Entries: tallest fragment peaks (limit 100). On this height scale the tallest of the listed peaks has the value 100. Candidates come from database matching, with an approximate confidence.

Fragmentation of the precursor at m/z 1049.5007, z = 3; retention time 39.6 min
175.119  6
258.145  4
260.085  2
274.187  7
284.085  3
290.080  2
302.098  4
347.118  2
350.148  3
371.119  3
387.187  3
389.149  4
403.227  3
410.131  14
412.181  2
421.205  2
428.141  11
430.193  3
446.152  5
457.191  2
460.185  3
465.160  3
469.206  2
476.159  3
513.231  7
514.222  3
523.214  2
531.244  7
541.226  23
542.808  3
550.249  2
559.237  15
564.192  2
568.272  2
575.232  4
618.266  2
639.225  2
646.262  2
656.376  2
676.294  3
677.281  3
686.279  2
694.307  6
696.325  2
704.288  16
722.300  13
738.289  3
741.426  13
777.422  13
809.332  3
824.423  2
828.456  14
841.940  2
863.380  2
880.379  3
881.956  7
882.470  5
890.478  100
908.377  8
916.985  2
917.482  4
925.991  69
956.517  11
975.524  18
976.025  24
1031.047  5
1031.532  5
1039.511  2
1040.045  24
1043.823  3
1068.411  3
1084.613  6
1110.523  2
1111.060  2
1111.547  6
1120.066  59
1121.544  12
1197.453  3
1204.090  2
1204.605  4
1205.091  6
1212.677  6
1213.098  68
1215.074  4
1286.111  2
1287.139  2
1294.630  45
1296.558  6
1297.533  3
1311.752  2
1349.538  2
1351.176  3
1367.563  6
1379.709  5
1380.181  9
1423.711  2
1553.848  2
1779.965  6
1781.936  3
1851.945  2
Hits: {"EGDSGLYWC[Carbamidomethyl]EVAPEGGQVQKQSPQLEVR": "99%"}
Molecular formula: C135H208N38O47S
Monoisotopic mass: 3145.4775 Da
Precursor error: +0.9 ppm
Share of listed intensity explained: 85%
Cleavages seen: 21 of 27
Measured neutral mass: 3145.480 Da
Order taken from the database: E1-D3, G15-Q17, P23-L25
Fragment ions:
| m/z | ion |
|---|---|
| 175.119 | y1 |
| 258.145 | internal SGL |
| 274.187 | y2 |
| 284.085 | b3-H2O |
| 290.080 | internal C[Carbamidomethyl]E |
| 302.098 | b3 |
| 347.118 | internal WC[Carbamidomethyl] |
| 350.148 | internal YW |
| 371.119 | b4-H2O |
| 389.149 | internal C[Carbamidomethyl]EV |
| 403.227 | y3 |
| 421.205 | internal SGLY |
| 428.141 | b5-H2O |
| 446.152 | b5 |
| 460.185 | internal C[Carbamidomethyl]EVA |
| 469.206 | internal PEGGQ |
| 476.159 | internal WC[Carbamidomethyl]E |
| 531.244 | a6 |
| 541.226 | b6-H2O |
| 542.808 | y9²⁺ |
| 559.237 | b6 |
| 568.272 | internal PEGGQV |
| 575.232 | internal WC[Carbamidomethyl]EV |
| 639.225 | internal YWC[Carbamidomethyl]E |
| 656.376 | y11²⁺ |
| 694.307 | a7 |
| 704.288 | b7-H2O |
| 722.300 | b7 |
| 741.426 | y6 |
| 777.422 | y14²⁺ |
| 828.456 | y7 |
| 841.940 | y15²⁺ |
| 880.379 | a8 |
| 881.956 | y16-NH3²⁺ |
| 890.478 | y16²⁺ |
| 908.377 | b8 |
| 916.985 | y17-H2O²⁺ |
| 917.482 | y17-NH3²⁺ |
| 925.991 | y17²⁺ |
| 956.517 | y8 |
| 975.524 | y18²⁺ |
| 976.025 | y18²⁺+i |
| 1031.047 | y19-H2O²⁺ |
| 1031.532 | y19-NH3²⁺ |
| 1040.045 | y19²⁺ |
| 1043.823 | parent-NH3³⁺ |
| 1068.411 | b9 |
| 1084.613 | y9 |
| 1111.060 | y20-H2O²⁺ |
| 1111.547 | y20-NH3²⁺ |
| 1120.066 | y20²⁺ |
| 1197.453 | b10 |
| 1204.090 | y21-H2O²⁺ |
| 1204.605 | y21-NH3²⁺ |
| 1212.677 | y10 |
| 1213.098 | y21²⁺ |
| 1286.111 | y22-NH3²⁺ |
| 1294.630 | y22²⁺ |
| 1311.752 | y11 |
| 1349.538 | b12-H2O |
| 1351.176 | y23²⁺ |
| 1367.563 | b12 |
| 1379.709 | y24²⁺ |
| 1553.848 | y14 |
| 1779.965 | y16 |

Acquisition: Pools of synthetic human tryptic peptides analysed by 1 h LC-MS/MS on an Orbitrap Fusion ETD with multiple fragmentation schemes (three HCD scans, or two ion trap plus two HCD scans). Sample conditions: run type: standard. Fragmented by HCD. These are synthetic peptides, not a digest.